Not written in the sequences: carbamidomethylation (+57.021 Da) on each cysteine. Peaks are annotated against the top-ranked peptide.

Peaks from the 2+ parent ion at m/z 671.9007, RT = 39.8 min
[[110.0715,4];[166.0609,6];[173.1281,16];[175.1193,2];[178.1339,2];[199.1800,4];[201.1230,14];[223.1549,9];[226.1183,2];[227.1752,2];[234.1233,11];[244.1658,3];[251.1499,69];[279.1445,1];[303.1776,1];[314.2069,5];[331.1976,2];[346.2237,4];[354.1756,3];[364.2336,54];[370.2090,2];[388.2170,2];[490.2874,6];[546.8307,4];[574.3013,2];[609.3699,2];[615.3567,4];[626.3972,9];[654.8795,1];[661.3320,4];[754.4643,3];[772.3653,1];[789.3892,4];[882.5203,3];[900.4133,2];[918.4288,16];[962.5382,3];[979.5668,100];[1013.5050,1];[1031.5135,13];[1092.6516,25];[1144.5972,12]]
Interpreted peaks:
979.5668,y8
251.1499,b2
364.2336,b3
1092.6516,y9
626.3972,y5
223.1549,a2
490.2874,y8++
199.1800,int LL-CO
110.0715,Imm-H
546.8307,y9++
346.2237,b3-H2O
615.3567,y10++
962.5382,y8-NH3
882.5203,y7
354.1756,int PQQ
175.1193,y1
226.1183,int PQ
609.3699,y5-NH3
227.1752,int LL
303.1776,y2
Likeliest peptide: LHLPQQPLLQR
Certainty: 99%
Theoretical neutral mass: 1341.7881 Da
Matched intensity: 71%
Cleavages seen: 7 of 10
Observed mass: 1341.787 Da
Residues the ladder does not order: P7-L9

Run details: This one is from Homo sapiens. Digestion enzyme: trypsin. The method of fragmentation was HCD.